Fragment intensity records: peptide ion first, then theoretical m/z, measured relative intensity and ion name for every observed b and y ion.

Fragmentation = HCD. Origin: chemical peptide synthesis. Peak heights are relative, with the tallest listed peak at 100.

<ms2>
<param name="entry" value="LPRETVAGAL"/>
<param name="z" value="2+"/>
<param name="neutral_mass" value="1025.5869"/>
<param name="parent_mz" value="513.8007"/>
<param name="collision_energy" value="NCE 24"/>
<mz_values>132.1019 203.1390 260.1605 331.1976 384.2242 412.7349 430.2660 448.2534 457.2587 496.2878 597.3355 696.4039 767.4410 824.4625 895.4996 913.5101</mz_values>
<intensity_values>62 35 19 16 3 27 2 70 11 5 5 36 63 75 100 7</intensity_values>
<label>"y1+" "y2+" "y3+" "y4+" "b7++" "b8++" "y5+" "b9++" "y9++" "b4+" "b5+" "b6+" "b7+" "b8+" "b9+" "y9+"</label>
</ms2>

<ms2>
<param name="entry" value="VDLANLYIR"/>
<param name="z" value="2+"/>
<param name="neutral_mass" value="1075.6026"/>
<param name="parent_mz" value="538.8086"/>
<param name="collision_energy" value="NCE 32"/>
<mz_values>175.1190 215.1026 288.2030 328.1867 339.7003 375.2189 399.2238 431.7609 451.2664 513.2667 564.3504 626.3508 678.3933 749.4304 789.4141 862.5145 977.5414</mz_values>
<intensity_values>17 43 9 21 1 1 3 2 36 1 25 1 87 100 1 67 55</intensity_values>
<label>"y1+" "b2+" "y2+" "b3+" "y5++" "y6++" "b4+" "y7++" "y3+" "b5+" "y4+" "b6+" "y5+" "y6+" "b7+" "y7+" "y8+"</label>
</ms2>

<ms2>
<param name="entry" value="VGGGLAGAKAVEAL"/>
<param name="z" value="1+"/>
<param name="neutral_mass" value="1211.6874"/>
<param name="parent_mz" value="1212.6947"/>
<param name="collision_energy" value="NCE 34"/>
<mz_values>271.1401 384.2242 455.2613 512.2827 583.3198 630.3821 711.4148 758.4407 782.4519 881.5203 1010.5629 1081.6000</mz_values>
<intensity_values>10 14 14 17 31 28 22 16 100 52 28 10</intensity_values>
<label>"b4+" "b5+" "b6+" "b7+" "b8+" "y6+" "b9+" "y8+" "b10+" "b11+" "b12+" "b13+"</label>
</ms2>

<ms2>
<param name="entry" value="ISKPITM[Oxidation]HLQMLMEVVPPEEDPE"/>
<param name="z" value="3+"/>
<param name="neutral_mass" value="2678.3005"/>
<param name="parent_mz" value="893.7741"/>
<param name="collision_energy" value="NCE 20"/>
<mz_values>148.0604 245.1132 360.1401 489.1827 705.3858 715.2781 770.9061 812.3309 835.4274 884.9615 911.3993 934.4958 983.0222 1096.0698 1160.5911 1218.1046 1768.9158 1867.9843</mz_values>
<intensity_values>1 64 9 1 3 3 6 100 17 68 5 96 4 1 4 16 1 10</intensity_values>
<label>"y1+" "y2+" "y3+" "y4+" "b12++" "y6+" "b13++" "y7+" "b14++" "b15++" "y8+" "b16++" "b17++" "b19++" "b20++" "b21++" "b15+" "b16+"</label>
</ms2>

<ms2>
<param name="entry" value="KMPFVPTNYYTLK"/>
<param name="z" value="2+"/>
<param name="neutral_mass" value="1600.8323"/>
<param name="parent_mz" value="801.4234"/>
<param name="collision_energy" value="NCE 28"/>
<mz_values>147.1128 260.1427 260.1969 357.1955 361.2445 500.2609 504.2639 524.3079 539.7731 549.7951 603.3323 671.8557 687.3712 728.3707 737.3760 801.4141 801.4327 902.4618 915.4757 999.5146 1078.5391 1098.5830 1241.6023 1245.6514 1342.7042 1455.7341 1473.7446</mz_values>
<intensity_values>4 15 4 1 5 5 1 4 1 6 11 55 2 1 10 76 76 3 1 100 1 15 1 6 30 1 2</intensity_values>
<label>"y1+" "b2+" "y2+" "b3+" "y3+" "y8++" "b4+" "y4+" "b9++" "y9++" "b5+" "y11++" "y5+" "b12++" "y12++" "y6+" "b7+" "y7+" "b8+" "y8+" "b9+" "y9+" "b10+" "y10+" "y11+" "b12+" "y12+"</label>
</ms2>

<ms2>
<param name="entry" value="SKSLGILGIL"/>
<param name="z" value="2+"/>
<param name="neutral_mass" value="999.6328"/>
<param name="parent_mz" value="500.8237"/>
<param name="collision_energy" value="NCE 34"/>
<mz_values>132.1019 216.1343 245.1860 293.6816 302.2074 303.1663 350.2236 378.7343 415.2915 416.2504 473.2718 586.3559 699.4399 756.4614 869.5455</mz_values>
<intensity_values>90 13 20 1 4 4 4 3 5 6 14 44 16 100 18</intensity_values>
<label>"y1+" "b2+" "y2+" "b6++" "y3+" "b3+" "b7++" "b8++" "y4+" "b4+" "b5+" "b6+" "b7+" "b8+" "b9+"</label>
</ms2>